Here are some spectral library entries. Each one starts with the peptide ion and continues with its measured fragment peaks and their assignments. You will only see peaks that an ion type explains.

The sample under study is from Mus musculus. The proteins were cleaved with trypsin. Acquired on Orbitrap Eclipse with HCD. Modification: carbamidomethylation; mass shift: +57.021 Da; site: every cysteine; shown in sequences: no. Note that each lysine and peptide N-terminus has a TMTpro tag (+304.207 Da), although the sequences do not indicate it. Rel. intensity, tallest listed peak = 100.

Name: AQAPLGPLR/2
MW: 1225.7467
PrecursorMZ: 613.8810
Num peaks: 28
158.092 6 y1-NH3
175.119 54 y1
268.165 16 int. PLG
271.176 6 y2-NH3
305.214 15 whole tag
348.257 17 a1
368.229 35 y3-NH3
376.251 42 b1
385.256 13 y3
425.251 56 y4-NH3
442.277 25 y4
476.315 5 a2
478.302 7 int. PLGPL
504.310 50 b2
547.352 13 a3
575.347 100 b3
604.875 8 p-H2O++
605.366 5 p-NH3++
635.387 43 y6-NH3
652.414 50 y6
672.400 7 b4
706.424 13 y7-NH3
723.451 30 y7
757.489 13 a5
785.484 42 b5
834.482 9 y8-NH3
842.505 53 b6
851.509 41 y8
Confidence: high, 99%

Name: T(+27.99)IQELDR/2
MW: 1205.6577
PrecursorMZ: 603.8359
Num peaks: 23
112.087 3 imm R-NH3
158.092 10 y1-NH3
175.119 100 y1
273.119 13 y2-NH3
290.146 5 y2
305.214 8 whole tag
353.181 3 int. IQE-H2O
371.192 4 int. IQE
386.205 5 y3-NH3
403.230 22 y3
434.257 14 b1
519.345 3 a2
532.272 3 y4
547.341 13 b2
594.831 4 p-H2O++
643.305 5 y5-NH3
660.330 5 y5
675.399 19 b3
773.415 5 y6
776.444 4 a4
804.441 32 b4
917.525 5 b5
1032.546 18 b6
Confidence: fairly high, 90%

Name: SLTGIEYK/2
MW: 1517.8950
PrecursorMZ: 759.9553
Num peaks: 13
305.214 49 whole tag
392.246 33 b1
451.320 100 y1
505.331 42 b2
606.378 30 b3
614.382 32 y2
663.399 48 b4
743.426 28 y3
750.949 20 p-H2O++
776.484 59 b5
905.524 43 b6
913.532 33 y5
1068.589 22 b7
Confidence: high, 99%

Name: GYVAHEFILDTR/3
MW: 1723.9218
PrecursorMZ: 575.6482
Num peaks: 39
110.071 59 imm H
120.081 3 imm F
136.076 3 imm Y
158.092 3 y1-NH3
175.119 11 y1
181.108 2 int. AH-CO
209.103 5 int. AH
239.114 3 int. HE-CO
249.098 3 int. HE-H2O
259.140 7 y2-NH3
267.109 7 int. HE
276.167 100 y2
277.118 3 int. EF
305.215 3 whole tag
338.146 4 int. AHE
362.236 9 b1
374.169 3 y3-NH3
391.194 4 y3
396.167 3 int. HEF-H2O
414.178 2 int. HEF
416.736 20 b5++
481.257 41 b6++
497.305 6 a2
504.278 6 y4
515.769 3 y8++
525.299 29 b2
554.791 15 b7++
596.373 8 a3
611.332 2 b8++
617.362 10 y5
624.368 39 b3
667.410 4 a4
695.405 69 b4
725.389 3 b10++
764.430 28 y6
875.463 4 y7-H2O
893.473 27 y7
1030.532 8 y8
1101.569 5 y9
Confidence: high, 99%